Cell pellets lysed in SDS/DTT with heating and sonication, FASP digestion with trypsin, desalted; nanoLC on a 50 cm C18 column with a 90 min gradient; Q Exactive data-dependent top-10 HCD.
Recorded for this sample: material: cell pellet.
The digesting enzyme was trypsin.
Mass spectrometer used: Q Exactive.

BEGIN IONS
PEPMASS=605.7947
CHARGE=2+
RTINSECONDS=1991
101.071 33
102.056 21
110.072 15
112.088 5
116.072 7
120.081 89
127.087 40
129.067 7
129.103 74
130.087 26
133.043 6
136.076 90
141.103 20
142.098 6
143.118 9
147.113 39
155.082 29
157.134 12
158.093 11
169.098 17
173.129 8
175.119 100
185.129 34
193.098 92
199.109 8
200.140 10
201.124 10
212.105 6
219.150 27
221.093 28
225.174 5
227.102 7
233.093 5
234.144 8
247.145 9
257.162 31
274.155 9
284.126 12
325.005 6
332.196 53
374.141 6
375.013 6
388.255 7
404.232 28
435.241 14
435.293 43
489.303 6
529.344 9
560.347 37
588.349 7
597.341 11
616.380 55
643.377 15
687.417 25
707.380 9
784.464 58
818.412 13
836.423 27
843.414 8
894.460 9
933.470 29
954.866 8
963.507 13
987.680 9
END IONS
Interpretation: GYGPEM(+15.99)ATGLAK
Confidence in the match: 0.99
Close rivals: none close
Modifications: oxidation on M6
Calculated monoisotopic mass: 1209.5700 Da
Bond coverage: 8 of 11
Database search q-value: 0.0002
Protein match: Glutaconyl-CoA decarboxylase subunit alpha (gcdA, A0A0B7GRN8)
Protein positions: 341-352
Measured neutral mass: 1209.575 Da
Interpreted peaks:
- y1 +K, 147.113
- y4 +GLA, 388.255
- y5 +T, 489.303
- y6 +A, 560.347
- y7 +M(+15.99), 707.380
- y8 +E, 836.423
- y9 +P, 933.470
- b2 +GY, 221.093
- y1-H2O, 129.103
- y1-NH3, 130.087
- y2-H2O, 200.140
- y2-NH3, 201.124
- y7-CH4SO, 643.377
- y8-H2O, 818.412
- a2, 193.098
- internal GPE, 284.126
- internal PEM(+15.99), 374.141
- imm. E, 102.056
- imm. Y, 136.076